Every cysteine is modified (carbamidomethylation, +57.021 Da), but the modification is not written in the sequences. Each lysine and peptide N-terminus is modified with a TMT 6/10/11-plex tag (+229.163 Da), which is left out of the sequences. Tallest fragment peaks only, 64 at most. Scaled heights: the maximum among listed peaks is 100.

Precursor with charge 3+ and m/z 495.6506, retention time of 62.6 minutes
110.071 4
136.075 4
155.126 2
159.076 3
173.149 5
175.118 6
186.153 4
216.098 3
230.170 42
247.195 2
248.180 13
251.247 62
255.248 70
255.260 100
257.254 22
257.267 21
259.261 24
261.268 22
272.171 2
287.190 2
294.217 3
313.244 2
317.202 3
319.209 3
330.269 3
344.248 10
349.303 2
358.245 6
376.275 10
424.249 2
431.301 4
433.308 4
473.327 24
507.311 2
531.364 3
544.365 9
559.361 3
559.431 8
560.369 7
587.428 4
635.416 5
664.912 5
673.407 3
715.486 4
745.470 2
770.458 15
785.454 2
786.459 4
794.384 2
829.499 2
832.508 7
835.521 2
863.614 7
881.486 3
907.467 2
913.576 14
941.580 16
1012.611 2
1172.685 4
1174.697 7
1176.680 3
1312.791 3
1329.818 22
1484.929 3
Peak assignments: 230.170 is whole tag; 294.217 is b1 2+; 358.245 is b2 2+; 376.275 is y1; 473.327 is y2; 544.365 is y3; 559.431 is a1; 587.428 is b1; 673.407 is y4; 715.486 is b2; 770.458 is y5; 881.486 is y6-NH3; 941.580 is b4; 1012.611 is b5; 1484.929 is precursor
Proposed sequence: KQPEAPK
Chance of being right: 99%
Modifications: only the fixed ones | Matched intensity: 23% | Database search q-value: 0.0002 | Neutral mass: 1483.930 Da

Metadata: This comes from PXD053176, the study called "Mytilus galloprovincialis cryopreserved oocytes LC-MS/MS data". Sample organism: Mytilus galloprovincialis. The sample: material: oocytes; multiplexed conditions: seawater control, DMSO 1.5 M, ethylene glycol 1.5 M, each cryoprotectant with flash freezing or monitored slow freezing; fraction: 5. Proteolysis: trypsin. The mass spectrometer was LTQ Orbitrap Elite.